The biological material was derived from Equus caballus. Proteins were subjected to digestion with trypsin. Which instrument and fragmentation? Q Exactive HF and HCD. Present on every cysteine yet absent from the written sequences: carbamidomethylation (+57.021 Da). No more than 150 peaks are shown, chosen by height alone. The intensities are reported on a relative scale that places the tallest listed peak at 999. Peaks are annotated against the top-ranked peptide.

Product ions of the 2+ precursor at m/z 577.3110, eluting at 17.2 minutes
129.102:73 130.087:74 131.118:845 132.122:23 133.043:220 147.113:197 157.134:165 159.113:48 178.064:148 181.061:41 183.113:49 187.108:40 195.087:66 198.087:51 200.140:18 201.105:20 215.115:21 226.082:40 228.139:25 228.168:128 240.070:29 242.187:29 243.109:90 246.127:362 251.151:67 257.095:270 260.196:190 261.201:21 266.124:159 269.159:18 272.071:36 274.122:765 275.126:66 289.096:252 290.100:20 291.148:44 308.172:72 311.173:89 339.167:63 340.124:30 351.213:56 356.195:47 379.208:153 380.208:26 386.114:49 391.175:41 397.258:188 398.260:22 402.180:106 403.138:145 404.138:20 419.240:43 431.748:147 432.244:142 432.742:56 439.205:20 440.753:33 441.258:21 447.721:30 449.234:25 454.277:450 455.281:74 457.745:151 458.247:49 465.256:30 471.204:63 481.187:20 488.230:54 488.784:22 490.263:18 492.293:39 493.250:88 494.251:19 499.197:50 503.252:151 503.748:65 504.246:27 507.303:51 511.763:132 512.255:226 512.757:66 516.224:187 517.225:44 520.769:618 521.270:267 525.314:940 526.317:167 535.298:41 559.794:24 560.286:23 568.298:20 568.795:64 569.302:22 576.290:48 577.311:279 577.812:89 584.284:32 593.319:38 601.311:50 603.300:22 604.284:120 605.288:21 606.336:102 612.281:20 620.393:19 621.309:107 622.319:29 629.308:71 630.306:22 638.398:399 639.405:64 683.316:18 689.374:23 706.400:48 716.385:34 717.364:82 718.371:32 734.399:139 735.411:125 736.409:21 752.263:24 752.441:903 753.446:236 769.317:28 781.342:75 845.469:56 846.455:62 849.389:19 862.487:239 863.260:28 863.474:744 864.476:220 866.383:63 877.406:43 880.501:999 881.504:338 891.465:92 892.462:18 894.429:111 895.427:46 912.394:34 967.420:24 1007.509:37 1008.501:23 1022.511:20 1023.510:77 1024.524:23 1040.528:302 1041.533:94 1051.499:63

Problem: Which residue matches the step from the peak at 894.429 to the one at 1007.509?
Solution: The residue mass of leucine or isoleucine (L/I) is 113.084, which matches the gap of 113.080.

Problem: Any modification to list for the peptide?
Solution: The answer is no.

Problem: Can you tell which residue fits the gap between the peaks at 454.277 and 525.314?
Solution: Gap of 71.037 observed, consistent with residue mass 71.037 for alanine (A).

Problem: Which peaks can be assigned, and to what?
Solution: 147.113: y(1), 260.196: y(2), 397.258: y(3), 454.277: y(4), 525.314: y(5), 638.398: y(6), 752.441: y(7), 880.501: y(8), 440.753: y(8)++, 1040.528: y(9), 520.769: y(9)++, 274.122: b(2), 402.180: b(3), 516.224: b(4), 629.308: b(5), 894.429: b(8), 1007.509: b(9), 129.102: y(1)-H2O, 130.087: y(1)-NH3, 242.187: y(2)-H2O, 863.474: y(8)-NH3, 432.244: y(8)-NH3++, 1023.510: y(9)-NH3, 512.255: y(9)-NH3++, 499.197: b(4)-NH3, 612.281: b(5)-NH3, 683.316: b(6)-NH3, 877.406: b(8)-NH3, 439.205: b(8)-NH3++, 246.127: a(2), 488.230: a(4), 601.311: a(5), 568.795: prec-NH3++, 577.311: prec++, 195.087: int(GH), 215.115: int(QN-CO), 243.109: int(QN), 251.151: int(HL), 266.124: int(AGH), 289.096: int(CQ), 308.172: int(GHL), 356.195: int(QNI), 379.208: int(IAGH), 403.138: int(CQN), 133.043: Imm-C(cam), 261.201: y(2) iso1, 275.126: b(2) iso1, 290.100: int(CQ) iso1, 380.208: int(IAGH) iso1, 398.260: y(3) iso1, 404.138: int(CQN) iso1, 432.742: y(8)-NH3++ iso1, 441.258: y(8)++ iso1, 455.281: y(4) iso1, 512.757: y(9)-NH3++ iso1, 517.225: b(4) iso1, 521.270: y(9)++ iso1, 526.317: y(5) iso1, 569.302: prec-NH3++ iso1, 577.812: prec++ iso1, 630.306: b(5) iso1, 639.405: y(6) iso1, 753.446: y(7) iso1, 864.476: y(8)-NH3 iso1, 881.504: y(8) iso1, 895.427: b(8) iso1, 1041.533: y(9) iso1

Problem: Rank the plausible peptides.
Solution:
- LCQNIAGHLK (confidence 99%)

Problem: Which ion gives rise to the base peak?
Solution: The peak at m/z 880.501 is the ion y(8), which here means the last 8 residues (QNIAGHLK), charge 1+.